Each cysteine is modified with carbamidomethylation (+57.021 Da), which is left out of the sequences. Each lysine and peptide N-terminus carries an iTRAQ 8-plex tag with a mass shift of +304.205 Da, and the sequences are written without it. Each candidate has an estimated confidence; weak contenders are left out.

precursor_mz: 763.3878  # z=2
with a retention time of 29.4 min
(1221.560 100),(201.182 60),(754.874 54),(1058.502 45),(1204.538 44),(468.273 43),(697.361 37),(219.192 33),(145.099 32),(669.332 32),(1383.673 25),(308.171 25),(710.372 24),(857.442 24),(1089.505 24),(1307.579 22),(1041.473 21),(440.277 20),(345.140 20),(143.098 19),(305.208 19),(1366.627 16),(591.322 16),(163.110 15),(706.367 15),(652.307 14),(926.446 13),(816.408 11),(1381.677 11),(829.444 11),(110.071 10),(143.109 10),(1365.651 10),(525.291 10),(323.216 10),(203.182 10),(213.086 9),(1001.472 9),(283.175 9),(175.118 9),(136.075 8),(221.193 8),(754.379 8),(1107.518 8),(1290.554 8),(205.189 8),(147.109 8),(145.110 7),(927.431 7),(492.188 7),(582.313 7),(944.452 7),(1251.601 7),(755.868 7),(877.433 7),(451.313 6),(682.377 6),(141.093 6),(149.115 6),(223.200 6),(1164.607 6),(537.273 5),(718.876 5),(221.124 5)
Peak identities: y3 +PDN at 345.140, y6 +PAR at 669.332, y7 +F at 816.408, y8 +Q at 944.452, y9 +G at 1001.472, y10 +G at 1058.502, b1 +Y at 468.273, b2 +G at 525.291, b3 +G at 582.313, b4 +Q at 710.372, b5 +F at 857.442, b8(2+) +PAR at 591.322, b10(2+) +PD at 697.361, y6-17 at 652.307, y8-18 at 926.446, y8-17 at 927.431, y10-17 at 1041.473, b8-17 at 1164.607, a1 at 440.277, a4 at 682.377, a5 at 829.444, parent-18(2+) at 754.379, parent-17(2+) at 754.874, int PARPD at 537.273, immonium Y at 136.075
Leading candidate: YGGQFPARPDN (0.99)
Modified residues: only the fixed ones
Chemical formula: C61[13C]7H100N19[15N]O20
Monoisotopic mass: 1524.7628 Da
Mass error: -1.1 ppm
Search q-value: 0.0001
Specificity: one end was not made by the enzyme

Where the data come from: Source species: Penaeus vannamei. Proteins were proteolysed with trypsin. Data were collected on Q Exactive HF.